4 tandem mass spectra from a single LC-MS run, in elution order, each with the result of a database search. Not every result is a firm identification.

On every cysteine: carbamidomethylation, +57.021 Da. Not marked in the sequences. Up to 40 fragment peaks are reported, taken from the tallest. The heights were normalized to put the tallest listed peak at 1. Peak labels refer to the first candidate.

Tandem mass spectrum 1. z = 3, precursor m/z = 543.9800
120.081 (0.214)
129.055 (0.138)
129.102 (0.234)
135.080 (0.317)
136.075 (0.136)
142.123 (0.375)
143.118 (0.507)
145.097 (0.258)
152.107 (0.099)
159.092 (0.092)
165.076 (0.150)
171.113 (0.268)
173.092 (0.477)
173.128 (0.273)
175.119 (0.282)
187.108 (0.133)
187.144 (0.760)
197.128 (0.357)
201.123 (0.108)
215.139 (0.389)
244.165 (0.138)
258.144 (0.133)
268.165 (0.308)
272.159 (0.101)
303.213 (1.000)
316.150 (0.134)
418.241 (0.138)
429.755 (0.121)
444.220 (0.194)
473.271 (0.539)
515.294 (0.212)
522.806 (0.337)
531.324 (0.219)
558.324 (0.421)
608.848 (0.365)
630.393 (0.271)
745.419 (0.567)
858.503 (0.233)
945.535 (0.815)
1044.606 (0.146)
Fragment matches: y2 = 303.21; y8 = 945.54; internal-IT-CO = 187.14; y6 = 745.42; y8++ = 473.27; internal-AV-CO = 143.12; internal-TA = 173.09; y10++ = 558.32; internal-IT = 215.14; y11++ = 608.85; internal-IT-H2O = 197.13; y9++ = 522.81; y1 = 175.12; internal-SL-CO = 173.13; y5 = 630.39; internal-AV = 171.11; internal-TA-CO = 145.10; y7 = 858.50; y4 = 531.32; y9 = 1044.61; y3 = 418.24; internal-SLD = 316.15; b4++ = 258.14; internal-VS = 187.11; y7++ = 429.76; internal-SL = 201.12; internal-TAV = 272.16
Candidate sequences:
1. (+43.01)-EKITAVSLDVLDKR (prob. 95%)
Calculated mass: 1628.9097 Da
Precursor mass error: +5.2 ppm
Intensity explained: 78%
Protein match: Pro-epidermal growth factor (EGF, P01133)

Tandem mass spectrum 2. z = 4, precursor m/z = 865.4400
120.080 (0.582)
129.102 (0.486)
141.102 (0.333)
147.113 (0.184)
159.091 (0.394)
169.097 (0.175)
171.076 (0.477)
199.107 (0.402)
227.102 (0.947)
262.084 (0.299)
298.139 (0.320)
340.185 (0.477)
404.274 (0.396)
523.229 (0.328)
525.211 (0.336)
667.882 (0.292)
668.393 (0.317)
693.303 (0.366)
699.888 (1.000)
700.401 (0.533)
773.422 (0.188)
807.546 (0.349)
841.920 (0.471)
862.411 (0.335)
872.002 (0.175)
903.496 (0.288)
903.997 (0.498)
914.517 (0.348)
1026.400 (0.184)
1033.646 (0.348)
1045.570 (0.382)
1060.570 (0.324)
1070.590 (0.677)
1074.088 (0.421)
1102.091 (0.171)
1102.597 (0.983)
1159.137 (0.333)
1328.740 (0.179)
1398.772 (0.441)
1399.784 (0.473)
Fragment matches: y12++ = 699.89; imm(F) = 120.08; y15++ isotope = 904.00; y12 isotope = 1399.78; y12 = 1398.77; y15++ = 903.50; y13++ = 773.42; y20++ = 1102.09
Candidate sequences:
1. PCPSCPAPEFLGGPSVFLFPPKPKDTLM(+15.99)ISR (prob. 60%)

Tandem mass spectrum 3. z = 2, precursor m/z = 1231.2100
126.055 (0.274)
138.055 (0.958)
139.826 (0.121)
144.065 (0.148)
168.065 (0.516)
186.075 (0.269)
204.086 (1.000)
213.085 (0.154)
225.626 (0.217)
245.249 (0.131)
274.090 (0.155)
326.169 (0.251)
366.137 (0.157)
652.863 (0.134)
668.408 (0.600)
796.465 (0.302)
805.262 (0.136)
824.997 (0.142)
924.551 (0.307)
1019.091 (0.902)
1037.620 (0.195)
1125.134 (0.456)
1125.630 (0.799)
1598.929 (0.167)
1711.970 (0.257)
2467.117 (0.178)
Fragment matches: y18++ = 1019.09; y20++ isotope = 1125.63; y6 = 668.41; y20++ = 1125.13; y8 = 924.55; y7 = 796.47; internal-LPD = 326.17; y14 = 1598.93
Candidate sequences:
1. VLPDPEVISDLVFLKQPSPLVR (prob. 90%)
Calculated mass: 2460.3992 Da
Precursor mass error: +2.5 ppm
Intensity explained: 42%
Protein match: Neogenin (NEO1, Q92859)

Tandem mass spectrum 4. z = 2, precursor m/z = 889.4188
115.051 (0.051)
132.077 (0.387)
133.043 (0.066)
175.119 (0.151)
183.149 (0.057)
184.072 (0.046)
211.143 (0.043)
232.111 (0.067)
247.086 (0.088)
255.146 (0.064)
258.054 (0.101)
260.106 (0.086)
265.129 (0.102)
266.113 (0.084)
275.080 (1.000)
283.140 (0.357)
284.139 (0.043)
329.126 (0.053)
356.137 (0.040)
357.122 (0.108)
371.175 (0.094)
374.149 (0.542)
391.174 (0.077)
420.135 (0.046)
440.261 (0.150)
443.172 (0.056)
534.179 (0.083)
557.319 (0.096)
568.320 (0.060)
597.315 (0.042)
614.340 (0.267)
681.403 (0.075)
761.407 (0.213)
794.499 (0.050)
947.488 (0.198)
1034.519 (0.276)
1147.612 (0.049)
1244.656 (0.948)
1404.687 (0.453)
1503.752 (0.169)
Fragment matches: b2 = 275.08; y10 = 1244.66; b3 = 374.15; y11 = 1404.69; y8 = 1034.52; y5 = 614.34; y6 = 761.41; y7 = 947.49; y12 = 1503.75; y1 = 175.12; b3-NH3 = 357.12; b2-NH3 = 258.05; y4 = 557.32; internal-CPL = 371.18; a2 = 247.09; internal-CV = 260.11; b4 = 534.18; internal-WFG = 391.17; internal-CV-CO = 232.11; imm(C(cam)) = 133.04; internal-PL-CO = 183.15; y9 = 1147.61; internal-CVC = 420.14; internal-PL = 211.14; internal-PW = 284.14; y5-NH3 = 597.32; b3-H2O = 356.14
Candidate sequences:
1. NCVCPLSWFGPWVR (prob. 99%)
Calculated mass: 1776.8229 Da
Precursor mass error: +0.1 ppm
Intensity explained: 78%
Protein match: Vasorin (VASN, Q6EMK4)

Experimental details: Sample source (organism): Homo sapiens. The sample: material: urine; clinical group: healthy; extract: protein fraction (ultrafiltration retentate, digested); fraction: fraction 6; method: LC-MS/MS, Q Exactive. Note that fragmentation was by HCD.